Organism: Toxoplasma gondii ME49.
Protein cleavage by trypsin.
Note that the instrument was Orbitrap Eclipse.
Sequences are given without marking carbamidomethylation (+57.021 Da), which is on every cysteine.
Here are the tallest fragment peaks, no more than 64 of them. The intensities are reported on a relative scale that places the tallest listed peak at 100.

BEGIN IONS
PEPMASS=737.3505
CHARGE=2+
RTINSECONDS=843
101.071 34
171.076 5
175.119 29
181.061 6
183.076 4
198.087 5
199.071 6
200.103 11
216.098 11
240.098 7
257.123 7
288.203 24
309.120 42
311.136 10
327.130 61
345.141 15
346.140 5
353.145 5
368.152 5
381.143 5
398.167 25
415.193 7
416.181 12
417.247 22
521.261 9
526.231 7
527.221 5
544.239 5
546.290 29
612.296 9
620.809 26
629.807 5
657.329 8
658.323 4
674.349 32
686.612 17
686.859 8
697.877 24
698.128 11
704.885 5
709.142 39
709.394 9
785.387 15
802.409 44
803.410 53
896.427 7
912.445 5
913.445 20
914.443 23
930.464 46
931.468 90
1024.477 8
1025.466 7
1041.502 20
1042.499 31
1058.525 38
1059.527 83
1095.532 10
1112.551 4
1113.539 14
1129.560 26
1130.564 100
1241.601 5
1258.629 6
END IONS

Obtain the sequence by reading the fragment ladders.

A precursor at m/z 737.3505 with charge 2+ means a neutral mass of 1472.686 Da.

y ladder, starting at 19.018 for water plus a proton, read from the C-terminus:
y1 175.119: +156.101 = R
y2 288.203: +113.084 = L/I
y3 417.247: +129.044 = E
y4 546.290: +129.043 = E
y5 674.349: +128.059 = Q
y6 802.409: +128.060 = Q
y7 930.464: +128.055 = Q
y8 1058.525: +128.061 = Q
y9 1129.560: +71.035 = A
MH+ minus the last y ion: 344.13 = an unresolved gap

Start at 1.007 (a proton) and follow the b series from the N-terminus:
b? 345.141: +344.134 = an unresolved gap
b? 416.181: +71.040 = A
b? 544.239: +128.058 = Q

These steps get as far as [344.134]AQQQQEELR, leaving the gaps open. Each L may be isoleucine.

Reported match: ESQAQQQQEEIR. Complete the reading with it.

ESQ weighs 344.133, for the gap of 344.134.
Calculated mass 1472.686 Da; observed 1472.686 Da.

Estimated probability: 0.99
Ion assignments: {"175.119": "y1", "288.203": "y2", "417.247": "y3", "546.290": "y4", "674.349": "y5", "802.409": "y6", "930.464": "y7", "1058.525": "y8", "1129.560": "y9", "345.141": "b3", "416.181": "b4", "544.239": "b5", "657.329": "y5-NH3", "785.387": "y6-NH3", "912.445": "y7-H2O", "913.445": "y7-NH3", "1041.502": "y8-NH3", "199.071": "b2-H2O", "327.130": "b3-H2O", "398.167": "b4-H2O", "526.231": "b5-H2O", "198.087": "internal-SQ-H2O", "200.103": "internal-QA", "216.098": "internal-SQ", "257.123": "internal-QQ", "415.193": "internal-SQAQ", "101.071": "imm. Q"}